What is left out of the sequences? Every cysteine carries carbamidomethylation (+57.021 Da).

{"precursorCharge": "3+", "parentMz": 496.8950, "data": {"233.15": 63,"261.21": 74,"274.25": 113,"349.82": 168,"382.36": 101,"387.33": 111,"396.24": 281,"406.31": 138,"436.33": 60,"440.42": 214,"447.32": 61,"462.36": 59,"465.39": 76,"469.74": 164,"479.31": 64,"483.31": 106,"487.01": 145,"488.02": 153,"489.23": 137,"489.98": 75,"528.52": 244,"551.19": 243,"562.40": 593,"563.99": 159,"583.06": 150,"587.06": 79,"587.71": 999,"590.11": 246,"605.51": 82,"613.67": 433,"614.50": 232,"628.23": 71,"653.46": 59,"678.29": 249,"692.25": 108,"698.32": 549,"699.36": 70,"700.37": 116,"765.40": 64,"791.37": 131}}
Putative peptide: DKSMSELFDMASK [99%]
PTMs: none
Chemical formula: C62H101N15O23S2
Intensity explained: 31%
Cleavages seen: 5 of 12
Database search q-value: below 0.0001
Protein: Threonine synthase-like 1 (CGI_10009616, K1PRV2)
Position in protein: 843-855
Organism: Magallana gigas
Annotation:
349.82 y6(2+)
387.33 b7-H2O(2+)
396.24 b7(2+)
406.31 y7(2+)
436.33 y4
469.74 b8(2+)
551.19 y5
628.23 b11(2+)
678.29 b6
698.32 y6
699.36 y6 M+1
791.37 b7

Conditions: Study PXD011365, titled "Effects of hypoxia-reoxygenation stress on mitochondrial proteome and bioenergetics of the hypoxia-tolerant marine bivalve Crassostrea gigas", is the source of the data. Sampled organism(s): Magallana gigas. The proteins underwent trypsin digestion. The fragment scans are low resolution (about ±0.5 m/z).